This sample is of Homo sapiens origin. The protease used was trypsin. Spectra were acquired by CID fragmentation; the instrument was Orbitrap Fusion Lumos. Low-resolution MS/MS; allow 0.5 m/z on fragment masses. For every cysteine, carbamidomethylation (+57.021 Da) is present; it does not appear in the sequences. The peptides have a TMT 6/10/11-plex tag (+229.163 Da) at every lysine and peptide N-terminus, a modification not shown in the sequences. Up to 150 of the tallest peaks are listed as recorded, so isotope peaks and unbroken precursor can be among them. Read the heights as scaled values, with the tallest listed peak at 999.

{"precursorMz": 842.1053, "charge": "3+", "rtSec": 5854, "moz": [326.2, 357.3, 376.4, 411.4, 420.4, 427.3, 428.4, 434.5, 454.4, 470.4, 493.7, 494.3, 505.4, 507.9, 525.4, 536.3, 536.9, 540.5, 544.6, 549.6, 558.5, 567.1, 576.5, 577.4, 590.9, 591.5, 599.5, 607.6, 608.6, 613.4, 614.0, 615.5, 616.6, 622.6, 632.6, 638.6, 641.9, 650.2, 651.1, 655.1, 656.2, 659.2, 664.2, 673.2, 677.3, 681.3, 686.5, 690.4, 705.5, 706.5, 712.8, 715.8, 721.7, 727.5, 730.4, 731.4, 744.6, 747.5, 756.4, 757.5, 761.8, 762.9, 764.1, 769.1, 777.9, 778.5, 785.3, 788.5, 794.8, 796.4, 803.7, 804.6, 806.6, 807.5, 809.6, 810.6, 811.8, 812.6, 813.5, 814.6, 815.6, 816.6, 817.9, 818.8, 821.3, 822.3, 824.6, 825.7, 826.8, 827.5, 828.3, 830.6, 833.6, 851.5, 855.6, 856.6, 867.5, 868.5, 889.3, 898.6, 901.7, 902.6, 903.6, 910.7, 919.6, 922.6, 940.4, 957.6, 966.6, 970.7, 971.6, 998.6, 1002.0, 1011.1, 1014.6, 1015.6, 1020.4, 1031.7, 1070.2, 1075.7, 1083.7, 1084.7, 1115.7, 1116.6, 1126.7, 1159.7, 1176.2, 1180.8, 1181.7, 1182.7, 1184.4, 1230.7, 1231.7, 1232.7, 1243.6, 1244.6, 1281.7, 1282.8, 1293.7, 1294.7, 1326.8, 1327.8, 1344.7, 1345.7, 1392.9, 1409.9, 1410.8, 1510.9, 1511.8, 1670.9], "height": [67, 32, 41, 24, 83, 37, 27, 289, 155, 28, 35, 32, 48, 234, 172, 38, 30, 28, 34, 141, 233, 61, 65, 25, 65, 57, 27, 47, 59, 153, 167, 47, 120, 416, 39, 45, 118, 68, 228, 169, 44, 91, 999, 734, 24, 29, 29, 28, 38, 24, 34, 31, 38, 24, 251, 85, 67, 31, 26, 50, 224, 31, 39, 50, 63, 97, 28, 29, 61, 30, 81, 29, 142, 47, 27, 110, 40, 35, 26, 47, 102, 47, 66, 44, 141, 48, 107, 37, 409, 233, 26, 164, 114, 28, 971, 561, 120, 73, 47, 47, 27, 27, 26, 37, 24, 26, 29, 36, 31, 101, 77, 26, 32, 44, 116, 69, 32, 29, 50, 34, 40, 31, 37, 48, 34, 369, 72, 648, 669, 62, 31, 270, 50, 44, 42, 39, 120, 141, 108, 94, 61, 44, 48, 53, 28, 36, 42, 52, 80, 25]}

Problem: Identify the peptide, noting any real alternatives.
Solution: GEQADHFTQTPLDPGSQVLVR [confident, 99%]

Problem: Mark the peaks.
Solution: 664.2: b10-H2O++, 855.6: y8, 673.2: b10++, 1180.8: y11, 856.6: y8 iso1, 622.6: b9++, 826.8: b13-H2O++, 434.5: b6++, 730.4: b5, 507.9: b7++, 558.5: b8++, 867.5: b6, 1281.7: y12, 1014.6: b7, 970.7: y9, 731.4: b5 iso1, 971.6: y9 iso1, 868.5: b6 iso1, 1015.6: b7 iso1, 1510.9: y14, 1344.7: b10, 615.5: b4, 1243.6: b9, 1083.7: y10, 1244.6: b9 iso1, 1115.7: b8, 1409.9: y13, 1084.7: y10 iso1

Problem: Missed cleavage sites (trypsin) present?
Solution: Zero missed sites.

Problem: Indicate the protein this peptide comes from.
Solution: Alanyl-tRNA editing protein Aarsd1 (AARSD1, Q9BTE6), residues 76 to 96.

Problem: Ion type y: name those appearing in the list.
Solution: y8, y9, y10, y11, y12, y13 and y14.